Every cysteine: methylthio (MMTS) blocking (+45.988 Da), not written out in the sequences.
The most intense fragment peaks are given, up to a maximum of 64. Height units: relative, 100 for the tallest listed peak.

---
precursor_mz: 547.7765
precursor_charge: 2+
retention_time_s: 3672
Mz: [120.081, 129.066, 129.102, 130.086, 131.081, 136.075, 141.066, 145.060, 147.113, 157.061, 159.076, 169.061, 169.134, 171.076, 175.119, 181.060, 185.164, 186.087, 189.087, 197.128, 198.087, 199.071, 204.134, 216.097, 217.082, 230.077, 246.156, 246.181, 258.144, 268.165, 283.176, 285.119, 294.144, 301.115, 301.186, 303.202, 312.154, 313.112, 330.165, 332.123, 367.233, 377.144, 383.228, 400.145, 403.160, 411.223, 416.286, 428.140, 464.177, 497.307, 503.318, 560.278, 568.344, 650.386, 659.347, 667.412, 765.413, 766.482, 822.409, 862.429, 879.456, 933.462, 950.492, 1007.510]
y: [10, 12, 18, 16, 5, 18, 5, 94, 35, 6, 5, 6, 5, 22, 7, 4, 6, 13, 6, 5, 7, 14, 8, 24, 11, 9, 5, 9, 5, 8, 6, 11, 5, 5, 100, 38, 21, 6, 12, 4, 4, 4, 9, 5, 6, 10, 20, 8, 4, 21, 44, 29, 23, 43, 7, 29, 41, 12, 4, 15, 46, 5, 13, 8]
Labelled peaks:
* 147.11 = y1
* 246.18 = y2
* 303.20 = y3
* 416.29 = y4
* 503.32 = y5
* 650.39 = y6
* 765.41 = y7
* 879.46 = y8
* 950.49 = y9
* 1007.51 = y10
* 145.06 = b2
* 216.10 = b3
* 129.10 = y1-18
* 130.09 = y1-17
* 862.43 = y8-17
* 933.46 = y9-17
* 198.09 = b3-18
* 313.11 = b4-17
* 428.14 = b5-17
* 129.07 = int GA
* 186.09 = int AN
* 230.08 = int ND
* 258.14 = int SLG
* 301.12 = int AND
* 377.14 = int NDF
* 464.18 = int NDFS
* 120.08 = imm(F)
Likeliest peptide: SGANDFSLGVK - 99%
Mods: none
Elemental formula: C47H75N13O17
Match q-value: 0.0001
From protein: DEK-C domain-containing protein (AXG93_2958s1190, A0A176VFR9)
Species: Marchantia polymorpha
Order not fixed by the main ion series: none
Looks chimeric with: ESLVVAPVPGK [z=2] - y2 204.13, b2 217.08, y3 301.19, b3 330.17, y5 497.31, y6 568.34, y7 667.41, y8 766.48

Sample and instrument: Organism(s): Marchantia polymorpha. The proteins were cleaved with trypsin. The mass spectrometer used was Orbitrap Exploris 480, with HCD as the fragmentation method.